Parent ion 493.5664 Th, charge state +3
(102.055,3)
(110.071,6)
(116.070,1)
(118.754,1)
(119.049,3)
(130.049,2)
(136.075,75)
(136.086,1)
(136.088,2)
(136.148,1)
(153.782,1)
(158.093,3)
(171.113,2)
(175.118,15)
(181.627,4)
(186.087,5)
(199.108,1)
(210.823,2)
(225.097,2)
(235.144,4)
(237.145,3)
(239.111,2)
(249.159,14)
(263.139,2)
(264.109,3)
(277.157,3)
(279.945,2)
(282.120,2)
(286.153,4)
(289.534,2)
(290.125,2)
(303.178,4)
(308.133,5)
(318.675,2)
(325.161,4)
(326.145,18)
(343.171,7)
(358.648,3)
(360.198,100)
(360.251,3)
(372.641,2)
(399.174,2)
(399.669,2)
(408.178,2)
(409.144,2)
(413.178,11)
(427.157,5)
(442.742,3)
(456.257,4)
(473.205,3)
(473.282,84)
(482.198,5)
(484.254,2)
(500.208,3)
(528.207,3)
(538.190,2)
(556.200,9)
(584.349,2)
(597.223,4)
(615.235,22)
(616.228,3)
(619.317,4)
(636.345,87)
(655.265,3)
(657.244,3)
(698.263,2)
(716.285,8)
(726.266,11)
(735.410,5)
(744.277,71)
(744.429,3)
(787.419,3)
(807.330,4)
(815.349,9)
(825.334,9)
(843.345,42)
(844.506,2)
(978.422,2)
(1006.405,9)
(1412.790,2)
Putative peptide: STHSSDEVYLGQR
Posterior probability: 99%
Runners-up: -
PTMs: none | Formula: C61H95N19O24 | Theoretical neutral mass: 1477.6797 Da | Precursor error: -1.6 ppm | Matched intensity: 85% | Bonds covered: 10 of 12 | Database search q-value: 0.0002 | Specificity: one end was not made by the enzyme
Matched peaks:
175.12: y1
303.18: y2
360.20: y3
473.28: y4
237.15: y4++
636.35: y5
318.68: y5++
735.41: y6
326.15: b3
413.18: b4
500.21: b5
615.24: b6
744.28: b7
372.64: b7++
843.35: b8
1006.41: b9
158.09: y1-NH3
286.15: y2-NH3
343.17: y3-NH3
456.26: y4-NH3
619.32: y5-NH3
308.13: b3-H2O
482.20: b5-H2O
597.22: b6-H2O
726.27: b7-H2O
825.33: b8-H2O
716.29: a7
815.35: a8
171.11: internal LG
186.09: internal GQ
225.10: internal HS
235.14: internal VY-CO
239.11: internal TH
263.14: internal VY
427.16: internal HSSD
102.06: immonium E
110.07: immonium H
136.08: immonium Y

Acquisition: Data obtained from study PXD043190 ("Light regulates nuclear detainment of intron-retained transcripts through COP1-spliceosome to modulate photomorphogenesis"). Source species: Arabidopsis thaliana. Protein digestion was performed with trypsin. Note that the data were acquired on Orbitrap Fusion with HCD fragmentation.